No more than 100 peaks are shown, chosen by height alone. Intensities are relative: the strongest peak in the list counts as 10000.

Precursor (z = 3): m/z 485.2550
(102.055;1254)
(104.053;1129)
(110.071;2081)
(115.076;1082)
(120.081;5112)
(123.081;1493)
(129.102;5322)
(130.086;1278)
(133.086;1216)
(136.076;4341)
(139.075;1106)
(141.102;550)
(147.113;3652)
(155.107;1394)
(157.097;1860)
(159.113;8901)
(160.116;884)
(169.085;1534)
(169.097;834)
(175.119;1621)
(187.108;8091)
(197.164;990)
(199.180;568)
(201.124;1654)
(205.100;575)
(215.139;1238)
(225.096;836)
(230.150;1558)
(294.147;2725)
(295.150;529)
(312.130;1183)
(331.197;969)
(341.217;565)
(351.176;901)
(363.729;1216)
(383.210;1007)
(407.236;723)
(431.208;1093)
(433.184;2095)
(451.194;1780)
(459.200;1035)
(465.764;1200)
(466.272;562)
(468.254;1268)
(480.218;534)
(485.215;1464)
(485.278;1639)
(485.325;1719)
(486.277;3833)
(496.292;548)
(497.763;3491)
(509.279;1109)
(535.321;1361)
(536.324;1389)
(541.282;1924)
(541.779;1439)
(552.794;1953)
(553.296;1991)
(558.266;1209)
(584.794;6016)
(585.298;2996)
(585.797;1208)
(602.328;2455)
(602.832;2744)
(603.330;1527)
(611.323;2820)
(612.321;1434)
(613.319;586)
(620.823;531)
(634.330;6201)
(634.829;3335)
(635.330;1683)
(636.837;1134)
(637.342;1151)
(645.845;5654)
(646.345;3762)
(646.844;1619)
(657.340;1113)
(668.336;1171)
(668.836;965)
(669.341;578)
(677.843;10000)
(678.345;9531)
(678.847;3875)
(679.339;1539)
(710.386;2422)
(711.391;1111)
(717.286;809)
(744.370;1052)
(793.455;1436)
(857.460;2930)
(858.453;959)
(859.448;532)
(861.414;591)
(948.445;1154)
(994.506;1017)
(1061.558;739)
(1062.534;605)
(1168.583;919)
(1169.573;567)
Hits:
#1 VSVSSHFVGFLM(ox)K (99%)
Formula: C67H104N16O18S
Error: -0.2 ppm
Share of listed intensity explained: 69%
Bonds covered: 11 of 12
Protein: Squalene monooxygenase (SQLE, Q14534)
Protein positions: 300-312
Residues whose order the peaks leave open: G9-F10
Interpreted peaks:
y12(2+) 677.843
y12(2+) isotope 678.345
a2 159.113
b2 187.108
y11(2+) 634.330
y10(2+) 584.794
y12-CH4SO(2+) 645.845
y1-H2O 129.102
immonium F 120.081
y12(2+) 2nd isotope 678.847
y12-CH4SO(2+) isotope 646.345
y1 147.113
y8(2+) 497.763
y11(2+) isotope 634.829
y10(2+) isotope 585.298
y7 857.460
y5 611.323
y11-CH4SO(2+) isotope 602.832
y2 294.147
y11-CH4SO(2+) 602.328
y6 710.386
immonium H 110.071
y10-CH4SO(2+) isotope 553.296
y10-CH4SO(2+) 552.794
y9(2+) 541.282
internal VG 157.097
y11(2+) 2nd isotope 635.330
y12-CH4SO(2+) 2nd isotope 646.844
y2-CH4SO 230.150
y11-CH4SO(2+) 2nd isotope 603.330
y9(2+) isotope 541.779
y5 isotope 612.321
y1-NH3 130.086
y10(2+) 2nd isotope 585.797
y8-CH4SO(2+) 465.764
internal SSH 312.130
immonium M 104.053
y6 isotope 711.391
y9-CH4SO(2+) 509.279
b7 744.370
internal SSHF 459.200
y8 994.506
y10 1168.583
a2 isotope 160.116
internal SH 225.096
b2-H2O 169.097
y3 407.236
y5 2nd isotope 613.319
y2 isotope 295.150

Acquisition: The sample analysed here came from Homo sapiens. The sample: strain: U2OS; treatment: hydroxyurea; time: 2 h; extract: His10-SUMO-2 conjugate purification (denaturing). Proteolysis: trypsin. Fragmentation was done with HCD.